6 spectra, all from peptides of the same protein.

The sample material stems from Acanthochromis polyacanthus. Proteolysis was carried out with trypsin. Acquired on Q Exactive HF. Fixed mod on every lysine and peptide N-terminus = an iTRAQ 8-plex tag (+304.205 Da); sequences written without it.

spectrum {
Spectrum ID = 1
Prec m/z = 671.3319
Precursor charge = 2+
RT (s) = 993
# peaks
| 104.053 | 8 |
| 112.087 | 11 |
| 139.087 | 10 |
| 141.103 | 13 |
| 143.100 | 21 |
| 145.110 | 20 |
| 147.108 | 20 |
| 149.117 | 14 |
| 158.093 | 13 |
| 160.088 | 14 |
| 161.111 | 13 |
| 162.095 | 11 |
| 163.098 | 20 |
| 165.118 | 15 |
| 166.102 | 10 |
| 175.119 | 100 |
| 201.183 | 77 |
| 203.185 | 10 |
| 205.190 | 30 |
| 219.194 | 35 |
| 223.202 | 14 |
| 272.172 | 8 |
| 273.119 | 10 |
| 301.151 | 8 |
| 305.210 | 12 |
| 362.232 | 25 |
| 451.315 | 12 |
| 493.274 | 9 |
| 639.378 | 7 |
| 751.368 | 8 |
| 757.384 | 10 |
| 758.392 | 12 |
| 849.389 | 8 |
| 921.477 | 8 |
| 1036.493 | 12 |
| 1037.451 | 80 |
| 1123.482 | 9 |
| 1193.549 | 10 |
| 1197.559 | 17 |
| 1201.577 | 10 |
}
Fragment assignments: 175.119 is y_1 +R; 849.389 is y_8; 362.232 is b_1 +G; 493.274 is b_2 +M; 751.368 is b_5 +GNS; 921.477 is b_7 +LG; 158.093 is y_1-NH3; 273.119 is y_2-NH3; 104.053 is M immonium; 112.087 is R-NH3 immonium; 305.210 is whole tag
Putative IDs: {"GMGNSLGMDR": "99%"}

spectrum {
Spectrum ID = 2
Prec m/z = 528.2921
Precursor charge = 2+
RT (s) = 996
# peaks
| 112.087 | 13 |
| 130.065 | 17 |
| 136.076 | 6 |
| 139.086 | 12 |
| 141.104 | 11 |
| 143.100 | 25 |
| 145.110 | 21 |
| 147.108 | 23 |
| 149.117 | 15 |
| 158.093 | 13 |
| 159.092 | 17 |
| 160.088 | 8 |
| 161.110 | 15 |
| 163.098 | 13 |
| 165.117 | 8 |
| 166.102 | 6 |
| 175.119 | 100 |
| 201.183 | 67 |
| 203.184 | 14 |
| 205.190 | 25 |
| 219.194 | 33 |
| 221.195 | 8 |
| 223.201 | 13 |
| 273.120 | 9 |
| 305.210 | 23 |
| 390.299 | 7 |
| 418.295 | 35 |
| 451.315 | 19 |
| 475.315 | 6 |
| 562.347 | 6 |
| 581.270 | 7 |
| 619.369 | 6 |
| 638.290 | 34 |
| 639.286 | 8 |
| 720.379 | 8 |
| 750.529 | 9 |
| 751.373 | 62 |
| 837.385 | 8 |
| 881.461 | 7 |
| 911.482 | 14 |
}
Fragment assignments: 175.119 is y_1 +R; 581.270 is y_5; 638.290 is y_6 +G; 418.295 is b_1 +L; 475.315 is b_2 +G; 562.347 is b_3 +S; 619.369 is b_4 +G; 881.461 is b_6 +FD; 158.093 is y_1-NH3; 273.120 is y_2-NH3; 390.299 is a_1; 112.087 is R-NH3 immonium; 305.210 is whole tag
Putative IDs: {"LGSGFDR": "99%"}

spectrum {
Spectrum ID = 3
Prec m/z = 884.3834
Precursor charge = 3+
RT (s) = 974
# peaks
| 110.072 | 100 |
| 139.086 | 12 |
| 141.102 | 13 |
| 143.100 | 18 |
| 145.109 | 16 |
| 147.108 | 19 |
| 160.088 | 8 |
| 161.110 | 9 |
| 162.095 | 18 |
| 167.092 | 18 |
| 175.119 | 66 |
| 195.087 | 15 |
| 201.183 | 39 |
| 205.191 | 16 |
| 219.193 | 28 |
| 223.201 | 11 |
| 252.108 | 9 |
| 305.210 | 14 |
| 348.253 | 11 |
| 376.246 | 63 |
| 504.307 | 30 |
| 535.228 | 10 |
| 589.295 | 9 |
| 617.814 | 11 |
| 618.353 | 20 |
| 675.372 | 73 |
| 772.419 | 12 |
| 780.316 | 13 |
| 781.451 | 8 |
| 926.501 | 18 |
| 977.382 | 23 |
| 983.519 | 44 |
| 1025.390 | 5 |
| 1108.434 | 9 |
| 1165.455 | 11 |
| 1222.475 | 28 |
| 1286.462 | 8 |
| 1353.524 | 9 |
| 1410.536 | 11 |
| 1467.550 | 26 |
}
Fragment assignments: 175.119 is y_1 +R; 535.228 is y_5; 780.316 is y_8 +GGM; 1025.390 is y_11 +GGM; 1286.462 is y_14 +GGM[Oxidation]; 376.246 is b_1 +A; 504.307 is b_2 +Q; 618.353 is b_4 +GG; 675.372 is b_5 +G; 772.419 is b_6 +P; 926.501 is b_8 +PG; 983.519 is b_9 +G; 589.295 is b_11 2+ +HG; 617.814 is b_12 2+ +G; 1108.434 is y_12-CH4SO; 1165.455 is y_13-CH4SO; 1222.475 is y_14-CH4SO; 1410.536 is y_16-CH4SO; 1467.550 is y_17-CH4SO; 348.253 is a_1; 167.092 is GH-CO internal; 195.087 is GH internal; 252.108 is GGH internal; 110.072 is H immonium; 305.210 is whole tag
Putative IDs: {"AQGGGPPGGHGGMGGM[Oxidation]GGMGGMGGMDR": "85%", "AQGGGPPGGHGGM[Oxidation]GGMGGMGGMGGMDR": "5%"}
Positional isomers that this scan does not fully resolve.

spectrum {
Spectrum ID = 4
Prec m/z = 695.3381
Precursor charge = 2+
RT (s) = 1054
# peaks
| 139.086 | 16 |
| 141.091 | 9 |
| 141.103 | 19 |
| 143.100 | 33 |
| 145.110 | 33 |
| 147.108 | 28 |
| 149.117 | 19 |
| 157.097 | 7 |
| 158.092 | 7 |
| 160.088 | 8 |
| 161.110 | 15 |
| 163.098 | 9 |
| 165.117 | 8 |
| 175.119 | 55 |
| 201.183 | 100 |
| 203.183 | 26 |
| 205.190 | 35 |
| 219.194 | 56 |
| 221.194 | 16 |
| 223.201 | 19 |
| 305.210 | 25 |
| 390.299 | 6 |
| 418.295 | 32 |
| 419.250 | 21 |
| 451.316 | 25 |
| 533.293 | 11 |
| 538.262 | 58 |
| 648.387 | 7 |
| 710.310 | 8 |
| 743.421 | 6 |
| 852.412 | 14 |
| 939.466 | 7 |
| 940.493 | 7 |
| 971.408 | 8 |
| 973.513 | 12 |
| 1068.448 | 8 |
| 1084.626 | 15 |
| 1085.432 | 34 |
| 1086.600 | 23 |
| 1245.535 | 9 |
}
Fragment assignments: 175.119 is y_1 +R; 538.262 is y_4 +SFE; 710.310 is y_6 +GD; 971.408 is y_8 +NF; 419.250 is b_1 +N; 533.293 is b_2 +N; 852.412 is b_5 +FGD; 158.092 is y_1-NH3; 305.210 is whole tag
Putative IDs: {"NNFGDSFER": "99%"}

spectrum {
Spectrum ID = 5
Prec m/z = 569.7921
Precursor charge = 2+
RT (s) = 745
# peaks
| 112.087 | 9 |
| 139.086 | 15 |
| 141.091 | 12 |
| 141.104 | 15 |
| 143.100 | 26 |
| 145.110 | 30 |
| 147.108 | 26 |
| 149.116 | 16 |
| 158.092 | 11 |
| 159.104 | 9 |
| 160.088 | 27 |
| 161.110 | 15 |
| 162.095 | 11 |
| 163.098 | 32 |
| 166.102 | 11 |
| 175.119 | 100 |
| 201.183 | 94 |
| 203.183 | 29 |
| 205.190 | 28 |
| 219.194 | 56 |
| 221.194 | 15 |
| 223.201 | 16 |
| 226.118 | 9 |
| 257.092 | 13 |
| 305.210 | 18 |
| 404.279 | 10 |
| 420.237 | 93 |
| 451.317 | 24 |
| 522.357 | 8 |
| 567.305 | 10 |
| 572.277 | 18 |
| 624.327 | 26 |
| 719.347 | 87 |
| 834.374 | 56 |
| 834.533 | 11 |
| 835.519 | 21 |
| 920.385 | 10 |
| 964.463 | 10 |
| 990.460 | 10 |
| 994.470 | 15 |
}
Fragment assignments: 175.119 is y_1 +R; 572.277 is y_5; 719.347 is y_6 +F; 420.237 is b_1 +D; 567.305 is b_2 +F; 624.327 is b_3 +G; 964.463 is b_6 +PQD; 158.092 is y_1-NH3; 112.087 is R-NH3 immonium; 305.210 is whole tag
Putative IDs: {"DFGPQDR": "98%"}

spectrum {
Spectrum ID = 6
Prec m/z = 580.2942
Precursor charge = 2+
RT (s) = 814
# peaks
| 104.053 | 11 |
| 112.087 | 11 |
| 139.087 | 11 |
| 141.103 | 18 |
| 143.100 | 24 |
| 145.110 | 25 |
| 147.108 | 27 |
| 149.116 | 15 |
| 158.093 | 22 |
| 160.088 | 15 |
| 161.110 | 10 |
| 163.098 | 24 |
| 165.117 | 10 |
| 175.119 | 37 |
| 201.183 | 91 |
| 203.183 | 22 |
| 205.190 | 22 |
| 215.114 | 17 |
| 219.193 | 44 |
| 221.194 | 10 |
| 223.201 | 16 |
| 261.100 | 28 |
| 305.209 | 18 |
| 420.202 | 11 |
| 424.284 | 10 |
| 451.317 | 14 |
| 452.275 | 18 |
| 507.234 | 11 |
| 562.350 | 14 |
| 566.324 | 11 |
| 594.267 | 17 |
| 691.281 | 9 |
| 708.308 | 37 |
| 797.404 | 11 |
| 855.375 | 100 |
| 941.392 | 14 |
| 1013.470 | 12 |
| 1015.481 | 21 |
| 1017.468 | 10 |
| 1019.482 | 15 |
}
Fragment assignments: 175.119 is y_1 +R; 420.202 is y_4 +GMG; 507.234 is y_5 +S; 594.267 is y_6 +S; 708.308 is y_7 +N; 566.324 is b_2 +FN; 797.404 is b_5 +SSG; 158.093 is y_1-NH3; 215.114 is y_2-NH3; 691.281 is y_7-NH3; 424.284 is a_1; 104.053 is M immonium; 112.087 is R-NH3 immonium
Putative IDs: {"FNSSGMGR": "99%"}

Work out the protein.
Heterogeneous nuclear ribonucleoprotein M (A0A3Q1FUW1).

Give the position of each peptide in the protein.
AQGGGPPGGHGGMGGMGGMGGMGGMDR (97-123), DFGPQDR (242-248), FNSSGMGR (319-326), NNFGDSFER (352-360), GMGNSLGMDR (361-370), LGSGFDR (405-411).

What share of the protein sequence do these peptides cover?
Sequence coverage is 11% (68 of 630 residues).